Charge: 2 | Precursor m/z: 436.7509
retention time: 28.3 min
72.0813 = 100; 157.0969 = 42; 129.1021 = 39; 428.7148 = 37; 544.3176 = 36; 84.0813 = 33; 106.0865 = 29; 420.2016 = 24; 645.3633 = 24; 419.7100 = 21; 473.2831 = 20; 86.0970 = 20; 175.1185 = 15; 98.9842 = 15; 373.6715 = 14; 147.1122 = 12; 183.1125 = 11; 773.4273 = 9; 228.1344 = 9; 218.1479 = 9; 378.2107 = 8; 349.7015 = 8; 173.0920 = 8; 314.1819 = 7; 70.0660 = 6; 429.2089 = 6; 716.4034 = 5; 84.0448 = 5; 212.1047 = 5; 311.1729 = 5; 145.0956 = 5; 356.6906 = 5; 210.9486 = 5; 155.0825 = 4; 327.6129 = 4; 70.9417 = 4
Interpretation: VGATAANIR 0.99
Theoretical neutral mass: 871.4876 Da
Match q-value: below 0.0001
Source protein: Large ribosomal subunit protein uL6 (rplF, A0ABM5M3Q7)
Position in protein: 142-150
Protein's organism: Bacillus atrophaeus
Precursor neutral mass: 871.487 Da
Assignments: imm. V (72.0813); imm. L/I (86.0970); a_2 (129.1021); AT-CO internal (145.0956); AT-H2O internal (155.0825); b_2 (157.0969); AT internal (173.0920); y_1 (175.1185); b_3 (228.1344); b_4-H2O (311.1729); y_6-H2O++ (314.1819); y_7-H2O++ (349.7015); y_8-H2O++ (378.2107); y_4 (473.2831); y_5 (544.3176); y_6 (645.3633); y_7 (716.4034); y_8 (773.4273)

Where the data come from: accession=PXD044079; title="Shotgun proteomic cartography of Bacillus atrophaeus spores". Sample species: Bacillus atrophaeus ATCC 9372. Proteins were digested with trypsin. What were the spectra measured on? Q Exactive HF.